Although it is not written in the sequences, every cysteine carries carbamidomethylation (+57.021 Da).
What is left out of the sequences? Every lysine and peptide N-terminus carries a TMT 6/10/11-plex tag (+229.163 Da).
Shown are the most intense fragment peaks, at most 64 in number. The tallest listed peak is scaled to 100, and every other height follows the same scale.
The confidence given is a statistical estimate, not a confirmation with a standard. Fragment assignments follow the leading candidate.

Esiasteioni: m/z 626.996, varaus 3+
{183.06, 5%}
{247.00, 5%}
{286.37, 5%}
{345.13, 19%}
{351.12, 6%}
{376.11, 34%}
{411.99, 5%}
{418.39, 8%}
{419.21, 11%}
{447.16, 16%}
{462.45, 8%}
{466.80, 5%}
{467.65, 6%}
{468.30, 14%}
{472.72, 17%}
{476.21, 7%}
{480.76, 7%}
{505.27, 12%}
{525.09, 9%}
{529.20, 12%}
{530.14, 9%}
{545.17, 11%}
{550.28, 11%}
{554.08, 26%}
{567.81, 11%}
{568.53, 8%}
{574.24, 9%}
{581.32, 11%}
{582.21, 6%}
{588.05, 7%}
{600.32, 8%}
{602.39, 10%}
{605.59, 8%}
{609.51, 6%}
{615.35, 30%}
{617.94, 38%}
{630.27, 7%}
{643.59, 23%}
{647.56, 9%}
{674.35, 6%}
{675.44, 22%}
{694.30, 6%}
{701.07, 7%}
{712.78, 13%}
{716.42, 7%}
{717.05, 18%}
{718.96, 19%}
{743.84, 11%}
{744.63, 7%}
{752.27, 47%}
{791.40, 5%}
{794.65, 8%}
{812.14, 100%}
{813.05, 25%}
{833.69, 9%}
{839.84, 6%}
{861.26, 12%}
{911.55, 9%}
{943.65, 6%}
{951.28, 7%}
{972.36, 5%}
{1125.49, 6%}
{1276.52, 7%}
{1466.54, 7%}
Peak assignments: 376.11: y(1) +K | 505.27: y(2) +E | 675.44: y(4) +GL | 951.28: y(6) +FE | 476.21: y(6)(2+) | 694.30: y(9)(2+) +IS[Phospho]R | 345.13: b(1) +D | 752.27: b(10)(2+) | 600.32: y(3)-18 | 718.96: y(10)-98(2+) | 674.35: b(4)-98 | 529.20: b(6)-18(2+) | 1276.52: b(9)-98 | 554.08: b(7)-98(2+) or y(7)(2+) | 743.84: b(10)-17(2+) or b(10)-18(2+)
Matches:
#1 DFIS[Phospho]RFEGLEK (high, 99%)
Chemical formula: C77[13C]8H134N17[15N]2O26P; Intensity explained: 29%; Bond coverage: 6 of 10; Precursor neutral mass: 1877.966 Da

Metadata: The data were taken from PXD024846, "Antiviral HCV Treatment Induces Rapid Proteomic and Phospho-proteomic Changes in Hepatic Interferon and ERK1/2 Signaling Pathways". Sample species: Homo sapiens. Recorded for this sample: material: liver biopsy; clinical group: chronic hepatitis C virus infection; treatment: before and after direct-acting antiviral therapy mixed in TMT plex. Acquisition instrument: Orbitrap Fusion. Fragments were measured at unit resolution, so match them within 0.5 m/z.